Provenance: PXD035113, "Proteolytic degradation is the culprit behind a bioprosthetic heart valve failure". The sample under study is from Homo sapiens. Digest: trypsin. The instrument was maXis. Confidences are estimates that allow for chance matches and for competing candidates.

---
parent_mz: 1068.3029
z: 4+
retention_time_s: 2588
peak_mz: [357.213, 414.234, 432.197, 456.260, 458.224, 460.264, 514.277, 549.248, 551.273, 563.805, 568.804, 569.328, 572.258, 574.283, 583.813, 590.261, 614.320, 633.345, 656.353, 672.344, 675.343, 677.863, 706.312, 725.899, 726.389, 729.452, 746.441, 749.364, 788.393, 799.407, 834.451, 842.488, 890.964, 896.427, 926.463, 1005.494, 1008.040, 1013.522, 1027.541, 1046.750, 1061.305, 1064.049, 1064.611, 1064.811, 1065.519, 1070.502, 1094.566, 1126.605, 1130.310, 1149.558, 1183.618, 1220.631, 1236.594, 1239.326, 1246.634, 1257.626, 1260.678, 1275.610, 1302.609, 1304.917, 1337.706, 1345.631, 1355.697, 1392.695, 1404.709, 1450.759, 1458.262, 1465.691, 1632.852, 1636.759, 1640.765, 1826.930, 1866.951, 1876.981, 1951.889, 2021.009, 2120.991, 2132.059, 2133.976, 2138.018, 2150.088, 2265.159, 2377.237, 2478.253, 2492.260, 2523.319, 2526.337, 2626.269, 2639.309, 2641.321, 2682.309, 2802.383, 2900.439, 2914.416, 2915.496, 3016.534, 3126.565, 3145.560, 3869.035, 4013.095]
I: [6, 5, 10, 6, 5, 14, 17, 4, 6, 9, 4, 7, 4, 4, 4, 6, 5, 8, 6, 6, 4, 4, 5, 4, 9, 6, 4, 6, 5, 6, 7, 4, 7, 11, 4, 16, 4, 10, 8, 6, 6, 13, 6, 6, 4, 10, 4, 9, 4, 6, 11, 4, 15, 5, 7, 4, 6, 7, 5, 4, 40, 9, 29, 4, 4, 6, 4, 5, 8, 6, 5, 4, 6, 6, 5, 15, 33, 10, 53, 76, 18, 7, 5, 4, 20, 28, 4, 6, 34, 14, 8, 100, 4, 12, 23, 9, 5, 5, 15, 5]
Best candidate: TGVVKEGDQIVGATIYFDNLQSGEVTQLLNTMGHHTVGLK
How sure: 0.90
Lower-ranked matches: none
Precursor error: +2.0 ppm | Explained intensity: 40% | Cleavages seen: 12 of 39 | Protein match: Neuroblast differentiation-associated protein AHNAK (AHNAK, Q09666) | Organism: Homo sapiens | Residues the ladder does not order: T1-V3, K5-I10, N19-L20, Q21-K40
Peaks accounted for: 2150.088 y20, 2377.237 y22, 2492.260 y23, 1246.634 y23++, 2639.309 y24, 2802.383 y25, 2915.496 y26, 1458.262 y26++, 3016.534 y27, 4013.095 y37, 357.213 b4, 1027.541 b10, 514.277 b10++, 1126.605 b11, 563.805 b11++, 1183.618 b12, 1355.697 b14, 1632.852 y15-NH3, 2132.059 y20-H2O, 1392.695 y25-H2O++, 3126.565 y29-H2O, 583.813 b12-NH3++, 1337.706 b14-H2O, 725.899 b15-H2O++, 726.389 b15-NH3++, 1064.049 prec-NH3++++, 414.234 int. VKEG, 458.224 int. EVTQ